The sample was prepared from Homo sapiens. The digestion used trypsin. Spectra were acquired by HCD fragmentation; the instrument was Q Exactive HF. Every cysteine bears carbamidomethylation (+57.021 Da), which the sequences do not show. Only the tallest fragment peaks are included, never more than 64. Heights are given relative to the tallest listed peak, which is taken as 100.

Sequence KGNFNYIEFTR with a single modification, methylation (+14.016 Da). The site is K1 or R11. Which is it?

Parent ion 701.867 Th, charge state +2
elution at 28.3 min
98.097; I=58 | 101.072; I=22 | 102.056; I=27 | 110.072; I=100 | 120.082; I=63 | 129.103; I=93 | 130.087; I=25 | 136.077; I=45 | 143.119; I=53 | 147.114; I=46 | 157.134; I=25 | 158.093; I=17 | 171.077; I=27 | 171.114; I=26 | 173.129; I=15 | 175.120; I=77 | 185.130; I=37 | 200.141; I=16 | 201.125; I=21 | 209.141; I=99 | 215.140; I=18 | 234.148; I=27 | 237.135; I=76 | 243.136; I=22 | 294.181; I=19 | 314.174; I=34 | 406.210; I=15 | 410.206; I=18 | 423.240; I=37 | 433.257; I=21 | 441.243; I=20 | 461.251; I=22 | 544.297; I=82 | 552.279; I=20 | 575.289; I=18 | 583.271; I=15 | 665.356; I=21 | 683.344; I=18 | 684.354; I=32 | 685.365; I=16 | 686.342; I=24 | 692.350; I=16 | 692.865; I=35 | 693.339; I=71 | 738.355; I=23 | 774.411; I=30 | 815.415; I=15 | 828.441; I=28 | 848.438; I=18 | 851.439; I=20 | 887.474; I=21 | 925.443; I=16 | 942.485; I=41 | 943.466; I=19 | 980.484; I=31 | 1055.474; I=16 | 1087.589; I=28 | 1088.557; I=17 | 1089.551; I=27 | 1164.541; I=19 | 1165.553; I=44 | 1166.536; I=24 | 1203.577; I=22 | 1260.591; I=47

When tested against y1 at 175.120, y7 at 942.485 and y10 at 1260.591, the placement at K1 holds and the placement at R11 does not. The peptide is K[+14.0157]GNFNYIEFTR; the site is K1.

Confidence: 90%
Peak annotations: 175.120: y1 | 423.240: y3 | 552.279: y4 | 665.356: y5 | 828.441: y6 | 942.485: y7 | 1089.551: y8 | 1203.577: y9 | 1260.591: y10 | 200.141: b2 | 461.251: b4 | 575.289: b5 | 738.355: b6 | 851.439: b7 | 980.484: b8 | 158.093: y1-NH3 | 406.210: y3-NH3 | 925.443: y7-NH3 | 433.257: a4 | 692.865: p-H2O^2 | 693.339: p-NH3^2 | 102.056: immonium E | 120.082: immonium F | 136.077: immonium Y